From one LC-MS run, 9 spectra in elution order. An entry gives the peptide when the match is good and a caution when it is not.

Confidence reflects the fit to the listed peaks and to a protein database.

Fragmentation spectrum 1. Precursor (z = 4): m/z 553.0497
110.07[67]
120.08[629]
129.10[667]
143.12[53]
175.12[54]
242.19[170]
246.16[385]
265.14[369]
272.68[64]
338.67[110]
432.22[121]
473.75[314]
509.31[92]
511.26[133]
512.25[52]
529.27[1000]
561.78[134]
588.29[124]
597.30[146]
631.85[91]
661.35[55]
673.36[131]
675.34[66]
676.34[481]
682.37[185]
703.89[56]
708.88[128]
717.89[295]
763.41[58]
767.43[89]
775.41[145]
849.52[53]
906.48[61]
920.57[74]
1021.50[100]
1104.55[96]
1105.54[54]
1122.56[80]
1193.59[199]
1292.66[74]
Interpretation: LKPGARPLAGGEDTAVFPADAR (90%)
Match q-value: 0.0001
Assignments: imm. F (120.08), y1 (175.12), b2 (242.19), y2 (246.16), y5^2 (265.14), y6^2 (338.67), y4 (432.22), y5-H2O (511.26), y5-NH3 (512.25), y5 (529.27), b13^2 (631.85), b14-H2O^2 (673.36), y6 (676.34), b14^2 (682.37), b15-H2O^2 (708.88), b15^2 (717.89), b16^2 (767.43), y7 (775.41)

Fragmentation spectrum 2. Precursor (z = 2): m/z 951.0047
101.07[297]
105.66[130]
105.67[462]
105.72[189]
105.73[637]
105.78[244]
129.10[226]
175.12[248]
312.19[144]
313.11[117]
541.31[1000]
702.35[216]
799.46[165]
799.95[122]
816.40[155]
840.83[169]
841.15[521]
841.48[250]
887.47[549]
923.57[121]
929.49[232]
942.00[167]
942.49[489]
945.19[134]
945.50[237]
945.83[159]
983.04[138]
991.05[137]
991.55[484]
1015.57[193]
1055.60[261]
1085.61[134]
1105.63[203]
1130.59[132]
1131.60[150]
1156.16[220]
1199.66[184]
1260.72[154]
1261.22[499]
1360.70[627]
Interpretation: VGRIDGQFVINPTNSQR (90%)
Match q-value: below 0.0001
Assignments: imm. Q (101.07), a2 (129.10), y1 (175.12), b5 (541.31), y6 (702.35), y7 (816.40), y8 (929.49), parent-H2O^2 (942.00), parent-NH3^2 (942.49), b10 (1085.61), b11 (1199.66), y12 (1360.70)

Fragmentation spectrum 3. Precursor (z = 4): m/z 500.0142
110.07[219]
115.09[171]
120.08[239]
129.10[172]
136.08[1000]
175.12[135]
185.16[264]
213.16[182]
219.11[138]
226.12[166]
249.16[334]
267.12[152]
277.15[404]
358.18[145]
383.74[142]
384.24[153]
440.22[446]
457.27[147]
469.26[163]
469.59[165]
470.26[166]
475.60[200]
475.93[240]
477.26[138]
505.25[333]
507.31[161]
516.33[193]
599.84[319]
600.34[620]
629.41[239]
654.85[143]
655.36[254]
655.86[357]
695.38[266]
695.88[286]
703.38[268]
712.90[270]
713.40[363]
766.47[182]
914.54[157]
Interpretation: RGGSFSPDFEKWLKNTK (90%)
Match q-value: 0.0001
Assignments: imm. F (120.08), y1-H2O (129.10), b4 (358.18), y11^3 (469.26), y11^3+i (469.59), a5 (477.26), b5 (505.25), y10^2 (654.85), y11^2 (703.38)

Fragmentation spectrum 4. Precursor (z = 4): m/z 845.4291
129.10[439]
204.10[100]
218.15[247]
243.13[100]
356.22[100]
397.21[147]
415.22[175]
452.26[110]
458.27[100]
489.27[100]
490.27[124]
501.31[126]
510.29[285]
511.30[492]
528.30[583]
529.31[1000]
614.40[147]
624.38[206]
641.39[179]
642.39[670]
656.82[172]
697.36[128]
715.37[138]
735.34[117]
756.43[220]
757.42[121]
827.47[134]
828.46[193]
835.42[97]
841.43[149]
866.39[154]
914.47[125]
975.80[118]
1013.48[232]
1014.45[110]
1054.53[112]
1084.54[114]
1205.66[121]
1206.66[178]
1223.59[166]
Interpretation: KVNLTITAGPERDTSFEVEEGSDFRIPGDAK (60%)
Assignments: y1-H2O (129.10), y2 (218.15), y8^2 (452.26), y7 (756.43), b29^3 (1054.53)

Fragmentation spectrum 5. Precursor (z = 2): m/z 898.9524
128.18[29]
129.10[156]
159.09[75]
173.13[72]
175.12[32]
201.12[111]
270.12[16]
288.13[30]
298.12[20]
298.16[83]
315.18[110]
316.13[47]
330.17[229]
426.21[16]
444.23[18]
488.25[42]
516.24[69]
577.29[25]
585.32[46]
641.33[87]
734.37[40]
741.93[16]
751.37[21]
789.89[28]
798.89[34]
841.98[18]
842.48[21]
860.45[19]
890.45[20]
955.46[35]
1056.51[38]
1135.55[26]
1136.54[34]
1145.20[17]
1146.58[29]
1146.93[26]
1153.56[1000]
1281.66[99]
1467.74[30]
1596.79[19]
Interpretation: TVEWKPTGFYLNGER (99%)
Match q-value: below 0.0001
Assignments: imm. W (159.09), a2 (173.13), y1 (175.12), b2 (201.12), int. EW-CO (288.13), int. EW-H2O (298.12), int. WK (315.18), int. EW (316.13), b3 (330.17), int. EWK-H2O (426.21), int. EWK (444.23), a4 (488.25), b4 (516.24), y10^2 (577.29), y11^2 (641.33), y12^2 (734.37), y6 (751.37), y13-H2O^2 (789.89), y13^2 (798.89), y8 (955.46), y9 (1056.51), y10-H2O (1135.55), y10-NH3 (1136.54), y10 (1153.56), y11 (1281.66), y12 (1467.74), y13 (1596.79)

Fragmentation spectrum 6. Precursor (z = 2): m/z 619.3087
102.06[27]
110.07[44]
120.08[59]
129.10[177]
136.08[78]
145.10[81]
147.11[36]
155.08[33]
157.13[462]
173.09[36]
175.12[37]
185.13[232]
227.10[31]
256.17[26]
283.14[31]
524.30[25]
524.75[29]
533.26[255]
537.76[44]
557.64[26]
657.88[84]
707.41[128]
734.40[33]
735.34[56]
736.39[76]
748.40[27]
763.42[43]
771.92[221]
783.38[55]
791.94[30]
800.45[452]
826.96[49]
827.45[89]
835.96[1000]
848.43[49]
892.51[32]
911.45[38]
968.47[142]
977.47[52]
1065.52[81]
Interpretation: TAPGQCFWSIK (99%)
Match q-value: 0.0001
Assignments: imm. F (120.08), y1-H2O (129.10), a2 (145.10), y1 (147.11), b2-H2O (155.08), b2 (173.09), y9-NH3^2 (524.75), y9^2 (533.26), y6 (783.38), y7 (911.45), y8 (968.47), y9 (1065.52)

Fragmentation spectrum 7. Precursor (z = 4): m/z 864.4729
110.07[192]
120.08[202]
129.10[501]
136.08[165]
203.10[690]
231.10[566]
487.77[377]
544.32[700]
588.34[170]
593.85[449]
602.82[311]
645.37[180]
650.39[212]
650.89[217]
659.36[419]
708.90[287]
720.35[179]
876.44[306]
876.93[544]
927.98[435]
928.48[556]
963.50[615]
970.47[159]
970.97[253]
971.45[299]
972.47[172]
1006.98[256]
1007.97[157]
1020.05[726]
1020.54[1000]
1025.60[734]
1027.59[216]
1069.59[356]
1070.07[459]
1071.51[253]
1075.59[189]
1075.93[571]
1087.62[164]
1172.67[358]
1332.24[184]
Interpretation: TEPSLKHPSLNIVIACGGTGGHLFPGIAVAQELK (90%)
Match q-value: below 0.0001
Assignments: imm. H (110.07), imm. F (120.08), y1-H2O (129.10), a2 (203.10), b2 (231.10), y5 (588.34), b11^2 (602.82), b12^2 (659.36), b13^2 (708.90), y19^2 (927.98), y19^2+i (928.48), y20^2 (963.50), y21^2 (1020.05), y21^2+i (1020.54), y10 (1025.60), y32^3 (1075.59), y32^3+i (1075.93), y11 (1172.67)

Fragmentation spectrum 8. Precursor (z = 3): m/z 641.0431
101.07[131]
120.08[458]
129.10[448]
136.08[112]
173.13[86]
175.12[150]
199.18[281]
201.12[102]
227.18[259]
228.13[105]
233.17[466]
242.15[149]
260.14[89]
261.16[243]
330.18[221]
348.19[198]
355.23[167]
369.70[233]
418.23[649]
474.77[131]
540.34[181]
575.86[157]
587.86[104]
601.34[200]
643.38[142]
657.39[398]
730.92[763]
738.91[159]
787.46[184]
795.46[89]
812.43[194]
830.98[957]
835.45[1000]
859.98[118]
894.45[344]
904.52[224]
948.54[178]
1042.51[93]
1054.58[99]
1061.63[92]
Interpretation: IFSIFYAPALLKPERR (99%)
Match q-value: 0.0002
Assignments: imm. F (120.08), imm. Y (136.08), int. SI-CO (173.13), y1 (175.12), int. LL-CO (199.18), int. SI (201.12), int. LL (227.18), a2 (233.17), b2 (261.16), b3-H2O (330.18), b3 (348.19), y9^2 (540.34), y10^2 (575.86), y11^2 (657.39), y12^2 (730.92), y13^2 (787.46), y14^2 (830.98), y15^2 (904.52)

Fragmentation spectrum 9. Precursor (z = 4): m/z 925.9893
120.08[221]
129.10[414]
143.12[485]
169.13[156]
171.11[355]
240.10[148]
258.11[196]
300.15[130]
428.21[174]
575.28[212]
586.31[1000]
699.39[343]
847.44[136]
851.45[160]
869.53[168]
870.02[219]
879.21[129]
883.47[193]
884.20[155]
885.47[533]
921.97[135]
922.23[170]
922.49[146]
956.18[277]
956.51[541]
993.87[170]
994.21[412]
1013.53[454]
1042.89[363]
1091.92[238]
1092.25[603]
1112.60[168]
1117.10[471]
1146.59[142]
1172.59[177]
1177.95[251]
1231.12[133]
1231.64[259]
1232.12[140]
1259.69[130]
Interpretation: AVEQFFISMDKLRPQALEEIDKVQWLPAWGR (90%)
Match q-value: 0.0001
Assignments: imm. F (120.08), a2 (143.12), b2 (171.11), int. EQ-H2O (240.10), int. EQ (258.11), b3 (300.15), b4 (428.21), b5 (575.28), y5 (586.31), y6 (699.39), y22^3 (883.47), y7 (885.47), b16-H2O^2 (922.49), y24^3 (956.18), y24^3+i (956.51), y25^3 (993.87), y8 (1013.53), y26^3 (1042.89), y27^3 (1091.92), y27^3+i (1092.25), y9 (1112.60), b21^2 (1231.12)

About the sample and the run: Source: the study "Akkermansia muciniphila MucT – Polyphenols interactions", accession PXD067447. The sample comes from Akkermansia muciniphila ATCC BAA-835. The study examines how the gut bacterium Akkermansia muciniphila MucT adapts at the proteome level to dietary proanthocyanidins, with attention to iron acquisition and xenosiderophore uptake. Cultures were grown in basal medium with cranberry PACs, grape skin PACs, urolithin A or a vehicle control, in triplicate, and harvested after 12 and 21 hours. Recorded for this sample: strain: MucT (ATCC BAA-835); material: cells; medium: basal medium; treatment: vehicle control; time: 12 h. Protease used: trypsin. Mass spectrometer: Orbitrap Exploris 480. Fragmentation method: HCD.